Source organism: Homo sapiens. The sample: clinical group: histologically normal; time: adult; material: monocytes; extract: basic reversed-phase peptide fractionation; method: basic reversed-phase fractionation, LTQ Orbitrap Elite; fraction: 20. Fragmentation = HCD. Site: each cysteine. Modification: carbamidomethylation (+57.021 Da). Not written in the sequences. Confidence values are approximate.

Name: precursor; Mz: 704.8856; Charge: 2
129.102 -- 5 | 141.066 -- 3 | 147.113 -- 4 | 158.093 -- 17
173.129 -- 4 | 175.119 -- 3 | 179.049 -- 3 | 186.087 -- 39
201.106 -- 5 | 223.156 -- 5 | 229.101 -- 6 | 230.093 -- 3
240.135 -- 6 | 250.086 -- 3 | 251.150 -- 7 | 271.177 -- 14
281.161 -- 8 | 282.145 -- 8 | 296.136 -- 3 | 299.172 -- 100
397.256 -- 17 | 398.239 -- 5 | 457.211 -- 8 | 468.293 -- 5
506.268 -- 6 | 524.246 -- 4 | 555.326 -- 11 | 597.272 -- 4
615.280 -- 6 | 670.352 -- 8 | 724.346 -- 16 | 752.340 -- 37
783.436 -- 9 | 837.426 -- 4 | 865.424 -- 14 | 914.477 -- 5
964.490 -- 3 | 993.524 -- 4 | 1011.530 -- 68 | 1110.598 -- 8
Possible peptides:
- NALVPMLDSAHIK: firm
Precursor mass error: +1.6 ppm; Explained intensity: 78%; Protein match: Dynactin subunit 3 (DCTN3, O75935); Measured neutral mass: 1407.757 Da; Stretches of unproven order: N1-A2, H11-I12
Explained peaks: 147.113 is y1, 397.256 is y3, 468.293 is y4, 555.326 is y5, 670.352 is y6, 783.436 is y7, 914.477 is y8, 1011.530 is y9, 506.268 is y9²⁺, 1110.598 is y10, 186.087 is b2, 299.172 is b3, 398.239 is b4, 129.102 is y1-H2O, 993.524 is y9-H2O, 281.161 is b3-H2O, 282.145 is b3-NH3, 158.093 is a2, 271.177 is a3, 201.106 is int. PM-CO, 223.156 is int. HI-CO, 229.101 is int. PM, 251.150 is int. HI, 296.136 is int. SAH, 457.211 is int. PMLD, 615.280 is int. PMLDSA